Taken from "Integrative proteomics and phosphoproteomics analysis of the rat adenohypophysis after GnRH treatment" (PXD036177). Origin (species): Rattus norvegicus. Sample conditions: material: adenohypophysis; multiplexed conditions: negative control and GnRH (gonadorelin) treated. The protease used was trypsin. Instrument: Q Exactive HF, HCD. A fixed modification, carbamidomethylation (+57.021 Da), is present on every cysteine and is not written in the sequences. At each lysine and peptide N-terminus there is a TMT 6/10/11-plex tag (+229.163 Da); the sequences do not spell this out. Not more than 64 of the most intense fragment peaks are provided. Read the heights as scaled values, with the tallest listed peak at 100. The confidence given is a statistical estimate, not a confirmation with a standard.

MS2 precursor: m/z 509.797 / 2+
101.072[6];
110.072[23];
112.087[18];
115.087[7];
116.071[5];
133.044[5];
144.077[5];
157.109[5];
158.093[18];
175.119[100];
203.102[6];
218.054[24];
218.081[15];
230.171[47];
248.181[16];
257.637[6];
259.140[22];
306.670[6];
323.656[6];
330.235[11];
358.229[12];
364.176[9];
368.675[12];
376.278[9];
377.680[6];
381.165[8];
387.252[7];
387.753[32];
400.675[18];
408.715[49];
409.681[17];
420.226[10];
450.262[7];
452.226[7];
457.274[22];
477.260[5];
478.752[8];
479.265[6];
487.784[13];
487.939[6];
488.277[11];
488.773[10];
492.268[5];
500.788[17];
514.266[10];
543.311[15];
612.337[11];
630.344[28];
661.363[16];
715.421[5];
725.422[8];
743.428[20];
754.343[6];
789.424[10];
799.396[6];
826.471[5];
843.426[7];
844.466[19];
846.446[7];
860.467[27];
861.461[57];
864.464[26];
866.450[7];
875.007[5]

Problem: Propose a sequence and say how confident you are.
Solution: QNASLTR (0.90)

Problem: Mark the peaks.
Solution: 175.119 -> y1 +R, 661.363 -> y6, 358.229 -> b1 +Q, 543.311 -> b3 +NA, 630.344 -> b4 +S, 743.428 -> b5 +L, 844.466 -> b6 +T, 157.109 -> y1-H2O, 158.093 -> y1-NH3, 259.140 -> y2-NH3, 612.337 -> b4-H2O, 725.422 -> b5-H2O, 826.471 -> b6-H2O, 330.235 -> a1, 500.788 -> precursor-H2O++, 101.072 -> imm(Q), 112.087 -> imm(R-NH3), 230.171 -> tag ion

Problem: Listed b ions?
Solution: b1, b3, b4, b5 and b6.